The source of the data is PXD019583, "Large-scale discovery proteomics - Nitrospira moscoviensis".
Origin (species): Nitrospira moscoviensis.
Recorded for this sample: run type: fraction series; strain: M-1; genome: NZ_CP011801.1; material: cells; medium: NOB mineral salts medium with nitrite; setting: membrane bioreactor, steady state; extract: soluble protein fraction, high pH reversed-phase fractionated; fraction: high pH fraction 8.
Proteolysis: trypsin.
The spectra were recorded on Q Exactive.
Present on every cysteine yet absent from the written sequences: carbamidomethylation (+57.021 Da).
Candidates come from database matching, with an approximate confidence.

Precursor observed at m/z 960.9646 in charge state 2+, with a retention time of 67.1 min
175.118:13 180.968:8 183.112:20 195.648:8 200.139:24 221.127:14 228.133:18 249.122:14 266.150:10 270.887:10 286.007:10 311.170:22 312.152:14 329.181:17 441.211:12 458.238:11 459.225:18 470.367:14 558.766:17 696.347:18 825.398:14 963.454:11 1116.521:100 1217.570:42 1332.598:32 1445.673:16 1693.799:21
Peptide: QVTFLDTPGHEAFTAMR - almost certain, 99%
Modifications: none
Calculated mass: 1919.9200 Da
Error: -2.8 ppm
Matched intensity: 81%
Bond coverage: 9 of 16
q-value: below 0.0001
Protein match: Translation initiation factor IF-2 (infB, A0A0K2GJQ7)
Measured neutral mass: 1919.915 Da
Residues the ladder does not order: Q1-V2, P8-H10, A12-M16
Explained peaks: y1 (175.118); y6 (696.347); y7 (825.398); y10 (1116.521); y10 2+ (558.766); y11 (1217.570); y12 (1332.598); y13 (1445.673); y15 (1693.799); b2 (228.133); b3 (329.181); b3-H2O (311.170); b3-NH3 (312.152); b4-H2O (458.238); b4-NH3 (459.225); a2 (200.139); internal-TF-CO (221.127); internal-TF (249.122)